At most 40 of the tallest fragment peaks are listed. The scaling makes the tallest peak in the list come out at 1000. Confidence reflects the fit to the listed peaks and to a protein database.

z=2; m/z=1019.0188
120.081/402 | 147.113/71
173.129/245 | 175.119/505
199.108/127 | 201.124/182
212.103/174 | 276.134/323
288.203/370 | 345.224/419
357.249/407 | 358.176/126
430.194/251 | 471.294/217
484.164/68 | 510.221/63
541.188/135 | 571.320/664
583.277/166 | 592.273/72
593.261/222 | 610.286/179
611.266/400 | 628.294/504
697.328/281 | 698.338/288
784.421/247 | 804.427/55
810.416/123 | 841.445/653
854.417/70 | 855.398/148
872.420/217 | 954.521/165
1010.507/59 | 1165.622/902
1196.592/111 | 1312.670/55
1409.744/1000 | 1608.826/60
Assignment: SLDNPTPFPNLGPSENPLK
Assignment confidence: almost certain
PTMs: none
Precursor error: +0.8 ppm
Intensity explained: 62%
Backbone bonds with an ion: 10 of 18
Observed mass: 2036.023 Da
Residues the ladder does not order: S1-L2, D3-N4, P5-T6, P7-F8, P9-N10, P13-E15, P17-L18
Peak labels:
147.113 y1
357.249 y3
471.294 y4
784.421 y7
841.445 y8
954.521 y9
1165.622 y11
1409.744 y13
804.427 y15++
201.124 b2
430.194 b4
628.294 b6
872.420 b8
1196.592 b11
510.221 b5-NH3
610.286 b6-H2O
611.266 b6-NH3
173.129 a2
1010.507 prec-NH3++
199.108 internal PT
212.103 internal NP
120.081 imm F

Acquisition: Source species: Homo sapiens. Fragmentation | HCD.